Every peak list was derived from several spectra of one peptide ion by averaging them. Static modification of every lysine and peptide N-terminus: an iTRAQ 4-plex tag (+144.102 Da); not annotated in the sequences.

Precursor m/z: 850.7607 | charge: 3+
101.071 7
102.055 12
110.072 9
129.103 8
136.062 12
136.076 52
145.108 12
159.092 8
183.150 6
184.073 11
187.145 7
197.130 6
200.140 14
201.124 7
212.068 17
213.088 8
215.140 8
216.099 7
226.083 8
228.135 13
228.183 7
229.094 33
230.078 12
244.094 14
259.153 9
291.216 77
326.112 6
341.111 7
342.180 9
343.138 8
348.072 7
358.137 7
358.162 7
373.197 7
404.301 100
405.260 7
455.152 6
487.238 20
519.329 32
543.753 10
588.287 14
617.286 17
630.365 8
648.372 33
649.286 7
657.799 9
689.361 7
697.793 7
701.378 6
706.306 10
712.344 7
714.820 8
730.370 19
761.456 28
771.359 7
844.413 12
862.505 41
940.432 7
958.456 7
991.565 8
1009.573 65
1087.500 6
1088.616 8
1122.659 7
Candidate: NNNEINNENNNIFTLEDLK
Confidence: 99%
Modifications: only the fixed ones; Monoisotopic mass: 2549.2601 Da; Order not shown by the fragments: E4-N11
Peaks accounted for: 102.055 [immonium E], 145.108 [whole tag], 187.145 [internal-TL-CO], 197.130 [internal-TL-H2O], 200.140 [internal-IN-CO], 215.140 [internal-TL], 216.099 [internal-NE-CO], 226.083 [internal-NE-H2O], 228.135 [internal-IN], 229.094 [internal-NN], 244.094 [internal-NE], 259.153 [b1], 291.216 [y1], 342.180 [internal-INN], 343.138 [internal-NNN], 358.137 [internal-NNE], 358.162 [internal-LED], 373.197 [b2], 404.301 [y2], 487.238 [b3], 519.329 [y3], 630.365 [y4-H2O], 648.372 [y4], 712.344 [b5-NH3], 761.456 [y5], 862.505 [y6], 940.432 [b7-NH3], 991.565 [y7-H2O], 1009.573 [y7], 1122.659 [y8]

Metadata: Taxonomy: Plasmodium falciparum. Fragmentation type: HCD.